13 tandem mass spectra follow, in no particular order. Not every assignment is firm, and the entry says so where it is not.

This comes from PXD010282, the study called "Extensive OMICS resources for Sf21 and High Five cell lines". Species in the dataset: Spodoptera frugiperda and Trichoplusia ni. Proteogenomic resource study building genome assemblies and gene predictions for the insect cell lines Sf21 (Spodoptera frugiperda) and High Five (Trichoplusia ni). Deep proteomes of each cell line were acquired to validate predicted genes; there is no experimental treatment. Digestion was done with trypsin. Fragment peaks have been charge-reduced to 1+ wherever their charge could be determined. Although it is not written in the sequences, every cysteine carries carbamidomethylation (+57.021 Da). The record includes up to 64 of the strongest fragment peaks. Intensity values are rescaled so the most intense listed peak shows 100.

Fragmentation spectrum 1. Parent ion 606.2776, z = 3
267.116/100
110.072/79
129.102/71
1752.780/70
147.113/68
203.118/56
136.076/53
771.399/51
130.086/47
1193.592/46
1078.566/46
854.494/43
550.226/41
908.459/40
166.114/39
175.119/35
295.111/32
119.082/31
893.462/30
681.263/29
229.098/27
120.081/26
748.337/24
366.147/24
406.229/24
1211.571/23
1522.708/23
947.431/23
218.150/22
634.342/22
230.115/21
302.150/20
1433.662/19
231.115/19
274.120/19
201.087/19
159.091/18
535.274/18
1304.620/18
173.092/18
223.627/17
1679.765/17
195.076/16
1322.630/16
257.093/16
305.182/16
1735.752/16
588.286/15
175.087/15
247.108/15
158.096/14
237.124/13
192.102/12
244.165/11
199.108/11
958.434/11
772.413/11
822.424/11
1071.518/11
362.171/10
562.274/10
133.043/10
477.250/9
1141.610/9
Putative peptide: M(+15.99)FAEEN(+0.98)GLHHVETSAK
Confidence: very high
Marked peaks: 110.072 is imm. H; 120.081 is imm. F; 129.102 is y1-H2O; 130.086 is y1-NH3; 147.113 is y1; 173.092 is AE-CO internal; 201.087 is AE internal; 218.150 is y2; 231.115 is b2-CH4SO; 267.116 is a2; 295.111 is b2; 302.150 is b3-CH4SO; 305.182 is y3; 366.147 is b3; 406.229 is y4; 535.274 is y5; 634.342 is y6; 771.399 is y7; 908.459 is y8; 1078.566 is y10; 1193.592 is y11; 1304.620 is y12-H2O; 1322.630 is y12; 1433.662 is y13-H2O; 1522.708 is y14

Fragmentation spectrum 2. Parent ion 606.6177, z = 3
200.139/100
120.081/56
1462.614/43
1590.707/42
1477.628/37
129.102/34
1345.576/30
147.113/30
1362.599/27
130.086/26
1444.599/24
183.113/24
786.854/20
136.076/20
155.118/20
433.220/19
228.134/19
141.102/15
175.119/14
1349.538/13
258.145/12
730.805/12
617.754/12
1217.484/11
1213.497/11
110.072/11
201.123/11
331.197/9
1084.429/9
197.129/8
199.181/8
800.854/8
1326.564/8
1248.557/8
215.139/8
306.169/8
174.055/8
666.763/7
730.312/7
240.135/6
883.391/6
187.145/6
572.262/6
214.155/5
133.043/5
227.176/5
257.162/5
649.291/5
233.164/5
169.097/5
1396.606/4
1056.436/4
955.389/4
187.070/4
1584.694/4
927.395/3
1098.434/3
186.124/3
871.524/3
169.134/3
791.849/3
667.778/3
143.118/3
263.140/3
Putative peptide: NLLDNAFEEQIAFQK and a calcium ion in place of two protons (+37.947 Da), position not fixed by the fragments
Confidence: high
Marked peaks: 120.081 is imm. F; 129.102 is y1-H2O; 130.086 is y1-NH3; 147.113 is y1; 199.181 is LL-CO internal; 200.139 is a2; 227.176 is LL internal; 228.134 is b2; 257.162 is y2-H2O; 258.145 is y2-NH3; 730.312 is y12-H2O^2+; 730.805 is y12-NH3^2+; 786.854 is y13-H2O^2+; 883.391 is y7-H2O; 1056.436 is a9; 1084.429 is b9; 1248.557 is y10; 1345.576 is y11-NH3; 1362.599 is y11; 1396.606 is b12; 1477.628 is y12; 1590.707 is y13

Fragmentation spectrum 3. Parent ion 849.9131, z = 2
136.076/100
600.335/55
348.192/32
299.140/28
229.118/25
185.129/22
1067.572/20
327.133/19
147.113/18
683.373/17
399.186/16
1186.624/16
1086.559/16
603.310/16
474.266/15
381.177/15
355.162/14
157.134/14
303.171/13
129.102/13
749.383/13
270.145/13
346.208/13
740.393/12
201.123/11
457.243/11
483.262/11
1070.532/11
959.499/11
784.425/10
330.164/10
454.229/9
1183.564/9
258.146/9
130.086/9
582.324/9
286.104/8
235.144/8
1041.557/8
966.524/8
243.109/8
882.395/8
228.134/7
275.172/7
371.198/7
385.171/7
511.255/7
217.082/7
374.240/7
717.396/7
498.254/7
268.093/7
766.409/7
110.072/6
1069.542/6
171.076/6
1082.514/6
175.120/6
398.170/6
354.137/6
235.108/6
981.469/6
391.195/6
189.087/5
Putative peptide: LDTSVTTVTT(+79.97)PEQVK
Confidence: high
Marked peaks: 129.102 is y1-H2O; 130.086 is y1-NH3; 147.113 is y1; 201.123 is a2; 229.118 is b2; 330.164 is b3; 355.162 is PEQ internal; 374.240 is y3; 399.186 is b4-H2O; 454.229 is PEQV internal; 498.254 is b5-H2O; 582.324 is y5-H2O; 600.335 is y5; 683.373 is y6-H3PO4; 784.425 is y7-H3PO4; 882.395 is y7; 981.469 is y8; 1082.514 is y9; 1183.564 is y10

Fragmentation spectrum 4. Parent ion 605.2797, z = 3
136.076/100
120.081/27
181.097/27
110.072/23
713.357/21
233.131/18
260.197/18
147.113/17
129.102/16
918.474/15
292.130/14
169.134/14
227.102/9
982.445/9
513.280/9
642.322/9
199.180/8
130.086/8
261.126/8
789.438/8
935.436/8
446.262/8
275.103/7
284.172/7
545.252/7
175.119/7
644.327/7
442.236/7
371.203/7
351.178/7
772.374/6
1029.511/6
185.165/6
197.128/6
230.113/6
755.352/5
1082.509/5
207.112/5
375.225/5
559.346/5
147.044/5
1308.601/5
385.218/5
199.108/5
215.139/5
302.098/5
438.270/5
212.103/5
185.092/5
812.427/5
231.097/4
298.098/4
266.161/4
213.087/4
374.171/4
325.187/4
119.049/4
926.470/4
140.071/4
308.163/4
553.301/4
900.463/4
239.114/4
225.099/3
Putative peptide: M(+15.99)LGSTPEFYQVCHTK
Confidence: high
Marked peaks: 110.072 is imm. H; 120.081 is imm. F; 129.102 is y1-H2O; 130.086 is y1-NH3; 136.076 is imm. Y; 147.113 is y1; 181.097 is TP-H2O internal; 197.128 is b2-CH4SO; 199.108 is TP internal; 227.102 is PE internal; 233.131 is a2; 239.114 is HT internal; 261.126 is b2; 292.130 is YQ internal; 298.098 is CH internal; 374.171 is PEF internal; 385.218 is y3; 545.252 is y4; 644.327 is y5; 755.352 is y6-NH3; 772.374 is y6; 935.436 is y7; 1082.509 is y8; 1308.601 is y10

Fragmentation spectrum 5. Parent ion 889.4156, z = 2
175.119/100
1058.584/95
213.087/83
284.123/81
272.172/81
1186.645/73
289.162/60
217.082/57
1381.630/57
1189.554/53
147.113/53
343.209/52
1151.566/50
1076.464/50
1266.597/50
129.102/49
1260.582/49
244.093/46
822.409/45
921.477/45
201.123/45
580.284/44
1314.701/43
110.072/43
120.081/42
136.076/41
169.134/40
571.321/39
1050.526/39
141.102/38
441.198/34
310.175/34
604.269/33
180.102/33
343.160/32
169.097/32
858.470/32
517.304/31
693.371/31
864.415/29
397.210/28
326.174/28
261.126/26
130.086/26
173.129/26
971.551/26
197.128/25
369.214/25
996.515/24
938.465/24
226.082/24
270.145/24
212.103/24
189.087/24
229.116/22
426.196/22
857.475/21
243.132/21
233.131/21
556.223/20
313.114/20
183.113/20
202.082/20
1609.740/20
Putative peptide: APDLDDTEVEISW(+3.99)GAR
Confidence: high
Marked peaks: 141.102 is a2; 169.097 is b2; 175.119 is y1; 284.123 is b3; 326.174 is PDL internal; 369.214 is a4; 397.210 is b4; 441.198 is PDLD internal; 556.223 is PDLDD internal; 580.284 is y5; 693.371 is y6; 822.409 is y7; 921.477 is y8; 1050.526 is y9; 1151.566 is y10; 1266.597 is y11; 1381.630 is y12; 1609.740 is y14

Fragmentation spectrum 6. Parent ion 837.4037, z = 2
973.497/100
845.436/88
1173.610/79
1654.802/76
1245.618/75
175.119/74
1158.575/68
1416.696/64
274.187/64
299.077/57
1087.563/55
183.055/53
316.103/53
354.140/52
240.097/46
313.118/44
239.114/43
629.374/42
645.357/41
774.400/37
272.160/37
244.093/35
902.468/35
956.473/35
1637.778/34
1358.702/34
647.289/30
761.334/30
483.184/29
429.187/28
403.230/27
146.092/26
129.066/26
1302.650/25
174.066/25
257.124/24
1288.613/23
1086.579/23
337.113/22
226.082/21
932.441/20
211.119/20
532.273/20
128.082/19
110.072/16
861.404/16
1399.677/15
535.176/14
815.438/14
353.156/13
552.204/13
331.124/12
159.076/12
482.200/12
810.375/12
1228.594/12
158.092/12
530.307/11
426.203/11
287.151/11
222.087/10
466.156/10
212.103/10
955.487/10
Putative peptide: QQNESLQAELEEVR isolated at M+1
Confidence: high
Marked peaks: 158.092 is y1-NH3; 175.119 is y1; 226.082 is NE-H2O internal; 239.114 is b2-H2O; 240.097 is b2-NH3; 244.093 is NE internal; 257.124 is b2; 274.187 is y2; 331.124 is NES internal; 353.156 is b3-H2O; 354.140 is b3-NH3; 403.230 is y3; 482.200 is b4-H2O; 483.184 is b4-NH3; 532.273 is y4; 645.357 is y5; 774.400 is y6; 810.375 is b7-H2O; 845.436 is y7; 955.487 is y8-H2O; 956.473 is y8-NH3; 973.497 is y8; 1086.579 is y9; 1173.610 is y10; 1302.650 is y11; 1399.677 is y12-NH3; 1416.696 is y12

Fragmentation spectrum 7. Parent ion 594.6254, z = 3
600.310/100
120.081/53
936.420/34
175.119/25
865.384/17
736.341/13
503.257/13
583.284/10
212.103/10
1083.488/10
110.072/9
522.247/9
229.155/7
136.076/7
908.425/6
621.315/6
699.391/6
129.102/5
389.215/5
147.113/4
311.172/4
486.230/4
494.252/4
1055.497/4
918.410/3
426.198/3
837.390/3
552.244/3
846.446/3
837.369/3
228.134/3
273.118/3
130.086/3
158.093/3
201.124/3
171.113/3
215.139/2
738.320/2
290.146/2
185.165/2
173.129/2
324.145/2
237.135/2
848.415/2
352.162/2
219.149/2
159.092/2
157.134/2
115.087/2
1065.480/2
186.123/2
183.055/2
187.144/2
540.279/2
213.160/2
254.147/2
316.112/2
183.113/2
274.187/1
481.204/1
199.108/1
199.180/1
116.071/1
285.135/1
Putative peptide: PTWHVDEAFVPNVDR
Confidence: very high
Marked peaks: 110.072 is imm. H; 120.081 is imm. F; 158.093 is y1-NH3; 159.092 is imm. W; 171.113 is a2; 175.119 is y1; 199.108 is b2; 212.103 is PN internal; 237.135 is HV internal; 273.118 is y2-NH3; 290.146 is y2; 311.172 is VPN internal; 316.112 is DEA internal; 324.145 is WH internal; 352.162 is HVD internal; 389.215 is y3; 426.198 is PNVD internal; 481.204 is HVDE internal; 486.230 is y4-NH3; 494.252 is a4; 503.257 is y4; 522.247 is b4; 583.284 is y5-NH3; 600.310 is y5; 621.315 is b5; 736.341 is b6; 837.390 is a7; 846.446 is y7; 865.384 is b7; 908.425 is a8; 918.410 is b8-H2O; 936.420 is b8; 1055.497 is a9; 1065.480 is b9-H2O; 1083.488 is b9

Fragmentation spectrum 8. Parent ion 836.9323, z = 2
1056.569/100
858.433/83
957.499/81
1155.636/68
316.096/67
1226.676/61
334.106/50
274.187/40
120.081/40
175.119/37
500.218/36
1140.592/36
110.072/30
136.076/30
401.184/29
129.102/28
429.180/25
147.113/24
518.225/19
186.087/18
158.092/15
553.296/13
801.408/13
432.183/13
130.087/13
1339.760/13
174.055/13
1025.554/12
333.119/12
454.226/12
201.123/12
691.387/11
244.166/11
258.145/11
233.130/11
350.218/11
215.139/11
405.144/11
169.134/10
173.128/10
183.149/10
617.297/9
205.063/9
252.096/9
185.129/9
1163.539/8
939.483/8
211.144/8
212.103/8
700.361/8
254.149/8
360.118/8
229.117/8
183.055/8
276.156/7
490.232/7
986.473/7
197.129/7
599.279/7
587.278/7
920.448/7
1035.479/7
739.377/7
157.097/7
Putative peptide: EGM(+15.99)IAVVVGTITN(-17.03)DVR
Confidence: moderate
Marked peaks: 129.102 is VG-CO internal; 157.097 is VG internal; 158.092 is y1-NH3; 175.119 is y1; 185.129 is IA internal; 197.129 is TI-H2O internal; 205.063 is GM(+15.99) internal; 215.139 is TI internal; 258.145 is VGT internal; 274.187 is y2; 316.096 is b3-H2O; 334.106 is b3; 429.180 is b4-H2O; 454.226 is b5-CH4SO; 490.232 is a5; 500.218 is b5-H2O; 518.225 is b5; 553.296 is b6-CH4SO; 587.278 is y5; 617.297 is b6; 700.361 is y6; 801.408 is y7; 858.433 is y8; 939.483 is y9-H2O; 957.499 is y9; 1056.569 is y10; 1155.636 is y11; 1226.676 is y12; 1339.760 is y13

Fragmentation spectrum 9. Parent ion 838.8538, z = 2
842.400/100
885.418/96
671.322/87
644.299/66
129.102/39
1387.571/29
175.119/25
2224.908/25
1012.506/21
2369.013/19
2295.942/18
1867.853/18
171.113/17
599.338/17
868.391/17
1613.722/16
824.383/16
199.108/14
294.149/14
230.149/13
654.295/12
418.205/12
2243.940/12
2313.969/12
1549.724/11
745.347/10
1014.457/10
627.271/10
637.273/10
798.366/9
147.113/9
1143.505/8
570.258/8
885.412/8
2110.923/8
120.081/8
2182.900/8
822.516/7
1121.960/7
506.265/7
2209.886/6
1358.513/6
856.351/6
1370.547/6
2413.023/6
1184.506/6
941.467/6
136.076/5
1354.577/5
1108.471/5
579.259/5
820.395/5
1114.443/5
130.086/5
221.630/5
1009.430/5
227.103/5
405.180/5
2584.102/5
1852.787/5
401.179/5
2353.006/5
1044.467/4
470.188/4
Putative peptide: KS(+27.99)DNATGPSGAEEDDR
Confidence: very low
Marked peaks: 175.119 is y1; 227.103 is b2-NH3; 405.180 is y3; 627.271 is b6-H2O; 868.391 is b9-H2O; 1014.457 is b11; 1143.505 is b12; 1370.547 is b14-NH3; 1387.571 is b14

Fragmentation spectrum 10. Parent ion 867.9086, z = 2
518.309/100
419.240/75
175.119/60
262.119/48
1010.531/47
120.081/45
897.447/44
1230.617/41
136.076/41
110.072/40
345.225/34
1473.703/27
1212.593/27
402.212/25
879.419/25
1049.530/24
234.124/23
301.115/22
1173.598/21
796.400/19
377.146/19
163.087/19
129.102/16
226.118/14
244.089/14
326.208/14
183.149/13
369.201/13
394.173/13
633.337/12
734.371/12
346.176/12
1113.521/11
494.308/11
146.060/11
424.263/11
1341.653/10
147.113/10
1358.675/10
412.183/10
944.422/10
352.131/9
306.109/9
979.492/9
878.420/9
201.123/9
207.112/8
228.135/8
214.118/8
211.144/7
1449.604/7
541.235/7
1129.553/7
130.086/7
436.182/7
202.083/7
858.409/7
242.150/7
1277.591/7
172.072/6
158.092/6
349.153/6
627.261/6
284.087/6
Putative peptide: AW(+3.99)DQGYLTYDVPFR
Confidence: high
Marked peaks: 120.081 is imm. F; 136.076 is imm. Y; 158.092 is y1-NH3; 175.119 is y1; 234.124 is a2; 262.119 is b2; 301.115 is DQG internal; 306.109 is W(+3.99)D internal; 349.153 is a3; 377.146 is b3; 402.212 is y3-NH3; 419.240 is y3; 518.309 is y4; 633.337 is y5; 796.400 is y6; 897.447 is y7; 1010.531 is y8; 1173.598 is y9; 1230.617 is y10; 1341.653 is y11-NH3; 1358.675 is y11; 1473.703 is y12

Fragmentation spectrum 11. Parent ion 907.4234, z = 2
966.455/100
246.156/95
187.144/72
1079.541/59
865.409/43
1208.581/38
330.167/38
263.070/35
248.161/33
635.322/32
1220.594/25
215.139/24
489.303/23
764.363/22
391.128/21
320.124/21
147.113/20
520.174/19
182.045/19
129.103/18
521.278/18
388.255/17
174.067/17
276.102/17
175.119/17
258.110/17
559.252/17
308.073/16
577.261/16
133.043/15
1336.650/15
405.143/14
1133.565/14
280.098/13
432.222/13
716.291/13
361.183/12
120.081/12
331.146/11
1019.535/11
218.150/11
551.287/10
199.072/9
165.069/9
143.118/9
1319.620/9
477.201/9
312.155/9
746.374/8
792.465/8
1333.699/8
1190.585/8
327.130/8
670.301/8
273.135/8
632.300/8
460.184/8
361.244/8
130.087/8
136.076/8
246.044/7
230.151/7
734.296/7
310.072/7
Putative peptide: TLDM(+15.99)QEITTENCITK isolated at M+1
Confidence: low
Alternative assignments: TIDM(+15.99)QEITTENCITK isolated at M+1 (low)
Mass alone cannot separate the I and L versions.
Marked peaks (first sequence): 129.103 is y1-H2O; 130.087 is y1-NH3; 133.043 is imm. C(cam); 147.113 is y1; 187.144 is a2; 215.139 is b2; 230.151 is y2-H2O; 248.161 is y2; 258.110 is QE internal; 263.070 is DM(+15.99) internal; 276.102 is M(+15.99)Q internal; 312.155 is b3-H2O; 330.167 is b3; 361.244 is y3; 391.128 is DM(+15.99)Q internal; 405.143 is M(+15.99)QE internal; 477.201 is b4; 520.174 is DM(+15.99)QE internal; 521.278 is y4; 635.322 is y5; 670.301 is b6-CH4SO; 716.291 is b6-H2O; 734.296 is b6; 764.363 is y6; 865.409 is y7; 966.455 is y8; 1079.541 is y9; 1190.585 is y10-H2O; 1208.581 is y10; 1319.620 is y11-NH3; 1336.650 is y11

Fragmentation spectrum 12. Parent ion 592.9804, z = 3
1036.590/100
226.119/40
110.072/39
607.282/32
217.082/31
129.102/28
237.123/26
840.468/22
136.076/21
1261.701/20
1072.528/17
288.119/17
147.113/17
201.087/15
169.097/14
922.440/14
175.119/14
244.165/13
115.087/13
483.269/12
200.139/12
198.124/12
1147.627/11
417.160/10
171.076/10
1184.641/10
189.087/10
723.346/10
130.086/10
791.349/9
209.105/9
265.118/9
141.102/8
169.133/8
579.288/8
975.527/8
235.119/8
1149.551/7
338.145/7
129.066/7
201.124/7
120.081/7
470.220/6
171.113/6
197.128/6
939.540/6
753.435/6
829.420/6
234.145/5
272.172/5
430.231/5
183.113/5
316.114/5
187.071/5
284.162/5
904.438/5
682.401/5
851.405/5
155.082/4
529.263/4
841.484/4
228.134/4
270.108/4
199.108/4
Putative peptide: TDAEVPQPVSAAKPNPR
Confidence: very high
Marked peaks: 175.119 is y1; 189.087 is a2; 217.082 is b2; 270.108 is b3-H2O; 272.172 is y2; 284.162 is PVS internal; 288.119 is b3; 316.114 is DAE internal; 417.160 is b4; 483.269 is y4; 682.401 is y6; 753.435 is y7; 840.468 is y8; 939.540 is y9; 1036.590 is y10; 1147.627 is y11-NH3; 1149.551 is b12-NH3; 1261.701 is y12

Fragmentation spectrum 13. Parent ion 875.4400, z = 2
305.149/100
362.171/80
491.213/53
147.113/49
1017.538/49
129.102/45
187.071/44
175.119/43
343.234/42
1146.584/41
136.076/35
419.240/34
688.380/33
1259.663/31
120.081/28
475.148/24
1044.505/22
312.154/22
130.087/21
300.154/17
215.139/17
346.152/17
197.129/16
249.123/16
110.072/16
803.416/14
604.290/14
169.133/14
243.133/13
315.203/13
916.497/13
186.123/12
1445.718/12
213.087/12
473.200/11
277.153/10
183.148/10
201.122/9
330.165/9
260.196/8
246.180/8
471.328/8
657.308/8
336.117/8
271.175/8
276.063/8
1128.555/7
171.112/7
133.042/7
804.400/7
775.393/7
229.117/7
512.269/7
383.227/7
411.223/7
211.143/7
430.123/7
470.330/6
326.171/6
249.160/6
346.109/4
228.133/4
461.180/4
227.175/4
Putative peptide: (+27.99)-YLGELETLDCGKPVK
Confidence: high
Marked peaks: 129.102 is y1-H2O; 130.087 is y1-NH3; 133.042 is imm. C(cam); 136.076 is imm. Y; 147.113 is y1; 169.133 is PV-CO internal; 171.112 is LG internal; 186.123 is GK internal; 187.071 is GE internal; 197.129 is PV internal; 201.122 is LD-CO internal; 215.139 is TL internal; 229.117 is LD internal; 243.133 is EL internal; 246.180 is y2; 276.063 is DC internal; 277.153 is a2; 300.154 is LGE internal; 305.149 is b2; 312.154 is TLD-H2O internal; 330.165 is TLD internal; 343.234 is y3; 346.152 is CGK internal; 362.171 is b3; 461.180 is DCGK internal; 471.328 is y4; 473.200 is b4-H2O; 491.213 is b4; 604.290 is b5; 688.380 is y6; 916.497 is y8; 1017.538 is y9; 1146.584 is y10; 1259.663 is y11; 1445.718 is y13